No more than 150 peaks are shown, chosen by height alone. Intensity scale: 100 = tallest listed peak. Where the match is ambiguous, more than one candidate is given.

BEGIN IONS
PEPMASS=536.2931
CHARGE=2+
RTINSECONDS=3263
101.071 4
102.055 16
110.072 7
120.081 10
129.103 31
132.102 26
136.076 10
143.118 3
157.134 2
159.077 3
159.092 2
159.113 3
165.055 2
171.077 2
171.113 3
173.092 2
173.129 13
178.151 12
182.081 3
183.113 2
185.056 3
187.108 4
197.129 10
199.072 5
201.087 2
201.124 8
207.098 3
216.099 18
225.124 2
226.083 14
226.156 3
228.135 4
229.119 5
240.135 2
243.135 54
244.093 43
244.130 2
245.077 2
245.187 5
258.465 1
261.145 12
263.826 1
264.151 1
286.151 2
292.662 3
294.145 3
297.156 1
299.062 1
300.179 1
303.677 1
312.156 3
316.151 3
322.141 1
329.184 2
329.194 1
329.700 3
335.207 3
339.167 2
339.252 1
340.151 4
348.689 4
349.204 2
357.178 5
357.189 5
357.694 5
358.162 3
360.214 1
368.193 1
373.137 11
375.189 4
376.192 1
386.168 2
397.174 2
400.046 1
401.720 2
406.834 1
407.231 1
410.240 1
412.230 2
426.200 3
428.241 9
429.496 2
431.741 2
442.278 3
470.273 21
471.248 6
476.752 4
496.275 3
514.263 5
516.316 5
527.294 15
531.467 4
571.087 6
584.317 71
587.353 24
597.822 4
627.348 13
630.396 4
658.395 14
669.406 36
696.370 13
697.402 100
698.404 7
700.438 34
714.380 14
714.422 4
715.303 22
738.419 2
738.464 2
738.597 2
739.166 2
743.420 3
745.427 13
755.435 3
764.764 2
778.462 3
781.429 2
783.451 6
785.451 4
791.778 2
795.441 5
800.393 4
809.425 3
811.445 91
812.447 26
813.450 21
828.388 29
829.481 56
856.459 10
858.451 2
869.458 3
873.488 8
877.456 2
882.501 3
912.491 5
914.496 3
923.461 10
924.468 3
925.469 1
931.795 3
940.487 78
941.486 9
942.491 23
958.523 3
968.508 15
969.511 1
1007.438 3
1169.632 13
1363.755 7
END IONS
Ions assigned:
102.055 immonium E
132.102 y1
143.118 LG-CO internal
171.113 LG internal
173.092 EA-CO internal
201.087 EA internal
216.099 NE-CO internal
226.083 NE-H2O internal
228.135 IN internal
243.135 y2-H2O
244.093 NE internal
261.145 y2
264.151 b5++
286.151 b2
292.662 b6++
329.194 a3
349.204 b7++
357.178 y3-H2O
357.189 b3
358.162 y3-NH3
375.189 y3
376.192 y3 isotope
442.278 a4
470.273 b4
471.248 y4-NH3
527.294 b5
584.317 b6
669.406 a7
697.402 b7
698.404 b7 isotope
783.451 a8
811.445 b8
812.447 b8 isotope
813.450 b8 2nd isotope
912.491 a9
923.461 b9-NH3
924.468 b9-NH3 isotope
925.469 b9-NH3 2nd isotope
940.487 b9
941.486 b9 isotope
Best hit: REALGGINEL
Confidence: confident
Modified residues: none
Elemental formula: C45H78N14O16
Calculated monoisotopic mass: 1070.5720 Da
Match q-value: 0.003
Protein: E3 ubiquitin-protein ligase RNF213 (RNF213, Q63HN8)
Location: 1432-1441
Species: Homo sapiens
Measured neutral mass: 1070.572 Da

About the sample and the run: The biological material was derived from Homo sapiens. The workflow contained no protease digestion step. The mass spectrometer was Q Exactive HF.